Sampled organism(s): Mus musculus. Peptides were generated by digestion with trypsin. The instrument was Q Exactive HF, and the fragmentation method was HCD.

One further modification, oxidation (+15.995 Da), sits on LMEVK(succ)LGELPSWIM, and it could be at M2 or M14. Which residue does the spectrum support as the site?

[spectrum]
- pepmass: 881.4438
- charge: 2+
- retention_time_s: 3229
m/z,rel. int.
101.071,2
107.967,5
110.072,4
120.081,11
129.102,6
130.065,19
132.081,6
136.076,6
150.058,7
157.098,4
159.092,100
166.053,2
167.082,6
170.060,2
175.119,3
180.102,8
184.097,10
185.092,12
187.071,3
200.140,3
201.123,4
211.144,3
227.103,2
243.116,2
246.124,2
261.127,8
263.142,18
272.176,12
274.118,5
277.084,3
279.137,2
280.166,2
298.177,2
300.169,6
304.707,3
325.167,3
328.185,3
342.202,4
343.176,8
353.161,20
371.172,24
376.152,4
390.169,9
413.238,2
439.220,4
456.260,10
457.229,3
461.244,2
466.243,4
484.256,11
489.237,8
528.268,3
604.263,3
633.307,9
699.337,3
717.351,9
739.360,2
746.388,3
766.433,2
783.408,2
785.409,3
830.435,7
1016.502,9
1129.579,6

The site is M2, that is, LM(ox)EVK(succ)LGELPSWIM. The modification must be on M2, not on M14, to fit y2 at 263.142, y5 at 633.307 and b8 at 1016.502.

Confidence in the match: strong, 90%
Peak annotations: 150.06 is y1, 157.10 is int(PS-CO), 159.09 is Imm-W, 167.08 is int(PS-H2O), 185.09 is int(PS), 187.07 is int(GE), 211.14 is int(LP), 243.12 is b2-H2O, 246.12 is int(SW-CO), 261.13 is b2, 263.14 is y2, 272.18 is int(WI-CO), 274.12 is int(SW), 277.08 is int(M(ox)E), 280.17 is int(LPS-H2O), 298.18 is int(LPS), 300.17 is int(WI), 328.19 is int(VK(succ)), 342.20 is int(K(succ)L), 353.16 is int(PSW-H2O), 371.17 is int(PSW), 376.15 is int(M(ox)EV), 390.17 is b3, 413.24 is int(LGEL), 439.22 is int(EVK(succ)-H2O), 457.23 is int(EVK(succ)), 461.24 is a4, 484.26 is int(LPSW), 489.24 is b4, 528.27 is int(K(succ)LGE), 604.26 is int(M(ox)EVK(succ)), 633.31 is y5, 699.34 is b5-H2O, 717.35 is b5, 746.39 is y6, 766.43 is b6-CH4SO, 830.44 is b6, 1016.50 is b8, 1129.58 is b9